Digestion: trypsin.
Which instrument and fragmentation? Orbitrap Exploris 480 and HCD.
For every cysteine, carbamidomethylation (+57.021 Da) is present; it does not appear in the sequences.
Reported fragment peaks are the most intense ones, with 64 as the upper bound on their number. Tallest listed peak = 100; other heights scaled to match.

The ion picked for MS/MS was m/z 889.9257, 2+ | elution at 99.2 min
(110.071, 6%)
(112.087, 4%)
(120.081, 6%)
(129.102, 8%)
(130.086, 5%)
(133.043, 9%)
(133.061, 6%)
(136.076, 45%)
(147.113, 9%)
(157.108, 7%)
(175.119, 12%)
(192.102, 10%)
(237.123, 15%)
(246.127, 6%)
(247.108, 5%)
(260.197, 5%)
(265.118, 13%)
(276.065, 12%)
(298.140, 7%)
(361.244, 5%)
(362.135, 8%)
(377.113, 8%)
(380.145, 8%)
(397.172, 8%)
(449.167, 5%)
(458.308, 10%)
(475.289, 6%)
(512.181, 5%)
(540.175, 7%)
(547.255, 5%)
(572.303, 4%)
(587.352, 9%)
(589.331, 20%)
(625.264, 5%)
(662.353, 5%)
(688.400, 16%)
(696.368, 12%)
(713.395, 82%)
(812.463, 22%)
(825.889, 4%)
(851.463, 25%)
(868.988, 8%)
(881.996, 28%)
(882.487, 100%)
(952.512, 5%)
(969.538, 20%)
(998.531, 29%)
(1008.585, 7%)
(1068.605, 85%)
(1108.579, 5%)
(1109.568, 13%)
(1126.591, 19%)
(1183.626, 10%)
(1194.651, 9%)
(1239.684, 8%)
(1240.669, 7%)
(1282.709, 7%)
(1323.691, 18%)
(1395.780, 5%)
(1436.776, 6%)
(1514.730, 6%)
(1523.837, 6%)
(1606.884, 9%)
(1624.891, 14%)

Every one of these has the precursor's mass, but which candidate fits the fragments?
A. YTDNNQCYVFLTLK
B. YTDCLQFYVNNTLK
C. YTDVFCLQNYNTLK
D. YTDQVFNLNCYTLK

B

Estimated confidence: almost certain, 99%
Peak assignments: 120.081 [imm. F] | 129.102 [y1-H2O] | 130.086 [y1-NH3] | 133.043 [imm. C(cam)] | 136.076 [imm. Y] | 147.113 [y1] | 237.123 [a2] | 247.108 [b2-H2O] | 260.197 [y2] | 265.118 [b2] | 361.244 [y3] | 362.135 [b3-H2O] | 377.113 [int TDC] | 380.145 [b3] | 475.289 [y4] | 512.181 [a4] | 540.175 [b4] | 572.303 [y5-NH3] | 589.331 [y5] | 688.400 [y6] | 851.463 [y7] | 998.531 [y8] | 1108.579 [y9-H2O] | 1109.568 [y9-NH3] | 1126.591 [y9] | 1239.684 [y10] | 1514.730 [y12]